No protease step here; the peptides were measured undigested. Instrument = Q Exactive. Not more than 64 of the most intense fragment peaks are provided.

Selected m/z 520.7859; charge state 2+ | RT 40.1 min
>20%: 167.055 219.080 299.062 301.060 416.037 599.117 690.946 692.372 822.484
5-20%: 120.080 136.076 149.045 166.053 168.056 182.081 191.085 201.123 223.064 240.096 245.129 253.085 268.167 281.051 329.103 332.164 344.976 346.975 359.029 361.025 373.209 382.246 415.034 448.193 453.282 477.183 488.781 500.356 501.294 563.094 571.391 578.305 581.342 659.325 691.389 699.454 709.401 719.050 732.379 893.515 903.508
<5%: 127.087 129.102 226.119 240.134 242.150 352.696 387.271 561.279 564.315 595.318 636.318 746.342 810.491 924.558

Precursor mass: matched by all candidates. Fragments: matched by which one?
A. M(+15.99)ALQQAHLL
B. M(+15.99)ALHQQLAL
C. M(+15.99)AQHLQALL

Pick A, M(+15.99)ALQQAHLL. The matched b and y ions number 9 for A, 5 for B and 3 for C.

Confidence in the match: 99%
Identified fragments: 382.246 -> y3+ | 453.282 -> y4+ | 581.342 -> y5+ | 709.401 -> y6+ | 822.484 -> y7+ | 893.515 -> y8+ | 219.080 -> b2+ | 332.164 -> b3+ | 659.325 -> b6+ | 564.315 -> y5-NH3+ | 692.372 -> y6-NH3+ | 268.167 -> b3-CH4SO+ | 595.318 -> b6-CH4SO+ | 732.379 -> b7-CH4SO+ | 191.085 -> a2+ | 488.781 -> precursor-CH4SO++